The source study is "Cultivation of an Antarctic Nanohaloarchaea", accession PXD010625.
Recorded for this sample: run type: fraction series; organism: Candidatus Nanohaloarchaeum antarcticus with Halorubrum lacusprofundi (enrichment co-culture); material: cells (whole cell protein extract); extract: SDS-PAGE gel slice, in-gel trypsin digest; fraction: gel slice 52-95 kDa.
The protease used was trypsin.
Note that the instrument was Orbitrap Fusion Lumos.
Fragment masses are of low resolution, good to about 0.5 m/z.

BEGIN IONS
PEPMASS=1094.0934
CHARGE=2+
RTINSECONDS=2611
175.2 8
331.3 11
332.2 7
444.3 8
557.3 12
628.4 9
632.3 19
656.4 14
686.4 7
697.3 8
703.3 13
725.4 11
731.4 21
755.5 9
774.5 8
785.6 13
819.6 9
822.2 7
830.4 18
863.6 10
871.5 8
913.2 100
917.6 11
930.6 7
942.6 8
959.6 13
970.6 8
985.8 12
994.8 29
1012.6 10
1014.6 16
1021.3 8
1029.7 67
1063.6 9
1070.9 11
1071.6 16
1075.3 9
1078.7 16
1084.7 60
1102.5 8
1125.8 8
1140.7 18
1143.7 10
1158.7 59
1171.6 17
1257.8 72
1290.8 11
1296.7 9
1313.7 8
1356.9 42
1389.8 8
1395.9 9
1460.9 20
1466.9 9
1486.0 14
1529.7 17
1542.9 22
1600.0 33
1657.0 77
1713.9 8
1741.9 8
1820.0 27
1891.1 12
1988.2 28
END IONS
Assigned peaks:
* 175.2 = y1
* 331.3 = y3
* 444.3 = y4
* 557.3 = y5
* 656.4 = y6
* 819.6 = y7
* 1029.7 = y9
* 1158.7 = y10
* 1257.8 = y11
* 1356.9 = y12
* 1486.0 = y13
* 1542.9 = y14
* 1600.0 = y15
* 1657.0 = y16
* 1820.0 = y17
* 1891.1 = y18
* 1988.2 = y19
* 994.8 = y19^2
* 930.6 = b10
* 1012.6 = y9-NH3
* 985.8 = y19-H2O^2
* 1021.3 = y20-H2O^2
* 628.4 = b7-NH3
* 1140.7 = y10-H2O or b12-H2O
* 1084.7 = p-H2O^2
Leading candidate: [Carbamidomethyl]-AAPAYGGGEVVEPLYVLIVGR (possible)
Measured neutral mass: 2186.172 Da